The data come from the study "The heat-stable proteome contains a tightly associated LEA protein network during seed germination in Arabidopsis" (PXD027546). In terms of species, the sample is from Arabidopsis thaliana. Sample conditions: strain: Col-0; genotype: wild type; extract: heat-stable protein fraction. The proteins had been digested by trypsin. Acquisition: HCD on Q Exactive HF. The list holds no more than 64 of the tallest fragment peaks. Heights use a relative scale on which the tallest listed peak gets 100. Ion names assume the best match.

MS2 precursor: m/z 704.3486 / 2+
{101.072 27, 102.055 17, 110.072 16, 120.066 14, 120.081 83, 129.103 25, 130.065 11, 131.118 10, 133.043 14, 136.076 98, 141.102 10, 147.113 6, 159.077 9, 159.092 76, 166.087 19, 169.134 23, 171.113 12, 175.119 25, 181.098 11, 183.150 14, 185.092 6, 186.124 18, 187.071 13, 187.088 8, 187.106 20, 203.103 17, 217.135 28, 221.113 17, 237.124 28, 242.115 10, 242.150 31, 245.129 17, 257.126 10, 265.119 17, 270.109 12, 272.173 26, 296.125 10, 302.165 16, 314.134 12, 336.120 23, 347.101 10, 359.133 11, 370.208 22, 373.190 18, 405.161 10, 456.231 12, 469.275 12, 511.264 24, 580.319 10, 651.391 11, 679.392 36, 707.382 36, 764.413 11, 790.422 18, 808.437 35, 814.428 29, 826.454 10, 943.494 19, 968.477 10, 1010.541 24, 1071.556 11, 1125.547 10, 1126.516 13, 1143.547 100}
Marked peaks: y1+ +F at 166.087, b4+ at 511.264, b6+ +PV at 707.382, b7+ +T at 808.437, b10+ +YGD at 1143.547, b7-H2O+ at 790.422, b10-NH3+ at 1126.516, a6+ at 679.392, int YGD at 336.120, Q immonium at 101.072, E immonium at 102.055, F immonium at 120.081, Y immonium at 136.076
Hits:
1. RPQEPVTYGDVF: 80%
2. anything else: 20%
Measured neutral mass: 1406.683 Da